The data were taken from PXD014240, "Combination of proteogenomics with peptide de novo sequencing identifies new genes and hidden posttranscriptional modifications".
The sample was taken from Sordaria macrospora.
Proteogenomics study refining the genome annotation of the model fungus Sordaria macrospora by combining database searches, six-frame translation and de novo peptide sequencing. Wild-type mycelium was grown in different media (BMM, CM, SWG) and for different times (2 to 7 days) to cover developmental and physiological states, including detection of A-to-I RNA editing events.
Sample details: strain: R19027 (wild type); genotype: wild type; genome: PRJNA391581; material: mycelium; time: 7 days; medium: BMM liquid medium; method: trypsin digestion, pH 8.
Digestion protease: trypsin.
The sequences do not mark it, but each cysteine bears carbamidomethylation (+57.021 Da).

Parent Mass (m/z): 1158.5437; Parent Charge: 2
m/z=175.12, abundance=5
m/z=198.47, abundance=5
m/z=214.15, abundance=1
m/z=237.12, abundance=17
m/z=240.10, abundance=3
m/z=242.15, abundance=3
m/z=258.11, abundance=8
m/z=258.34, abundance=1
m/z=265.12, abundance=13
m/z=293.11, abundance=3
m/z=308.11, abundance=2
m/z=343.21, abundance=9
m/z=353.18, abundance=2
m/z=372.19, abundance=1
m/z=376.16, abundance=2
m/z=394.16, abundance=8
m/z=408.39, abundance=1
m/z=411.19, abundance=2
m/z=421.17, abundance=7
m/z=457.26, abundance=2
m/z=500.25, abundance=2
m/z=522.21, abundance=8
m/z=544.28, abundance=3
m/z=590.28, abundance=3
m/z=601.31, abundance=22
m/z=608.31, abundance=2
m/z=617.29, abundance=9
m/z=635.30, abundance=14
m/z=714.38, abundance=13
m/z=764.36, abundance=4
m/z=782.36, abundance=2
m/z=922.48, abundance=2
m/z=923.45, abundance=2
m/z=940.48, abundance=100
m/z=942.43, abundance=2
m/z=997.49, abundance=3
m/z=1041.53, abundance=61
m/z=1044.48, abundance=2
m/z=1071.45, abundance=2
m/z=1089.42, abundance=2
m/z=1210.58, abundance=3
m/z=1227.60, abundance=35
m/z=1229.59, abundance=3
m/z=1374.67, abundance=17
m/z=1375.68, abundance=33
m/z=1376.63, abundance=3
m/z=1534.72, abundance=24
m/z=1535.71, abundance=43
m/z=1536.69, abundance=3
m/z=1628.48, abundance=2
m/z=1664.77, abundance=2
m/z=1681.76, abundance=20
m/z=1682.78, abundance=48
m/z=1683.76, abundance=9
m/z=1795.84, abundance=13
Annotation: y1 +R (175.12), y3 +PA (343.21), y4 +N (457.26), y5 +S (544.28), y6 +G (601.31), y7 +I (714.38), y9 +PE (940.48), y10 +T (1041.53), y11 +W (1227.60), y12 +F (1374.67), y13 +C (1534.72), y14 +F (1681.76), b2 +TY (265.12), b3 +E (394.16), b4 +Q (522.21), b5 +L (635.30), b6 +F (782.36), y9-H2O (922.48), y9-NH3 (923.45), y11-NH3 (1210.58), y14-NH3 (1664.77), b3-H2O (376.16), b5-H2O (617.29), b6-H2O (764.36), b8-H2O (1071.45), a2 (237.12), internal QL-CO (214.15), internal EQ-H2O (240.10), internal QL (242.15), internal EQ (258.11), internal YE (293.11), internal FC (308.11), internal YEQ (421.17)
Best hit: TYEQLFCFWTPEIGSNPAR - very strong, 99%
Modifications: only the fixed ones; Calculated mass: 2315.0681 Da; Matched intensity: 70%; Bond coverage: 15 of 18; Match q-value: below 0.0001; From protein: Eukaryotic translation initiation factor 3 subunit B (PRT1, A0A8S9A3D2); Organism: Sordaria macrospora; Order not shown by the fragments: T1-Y2, P11-E12, P17-A18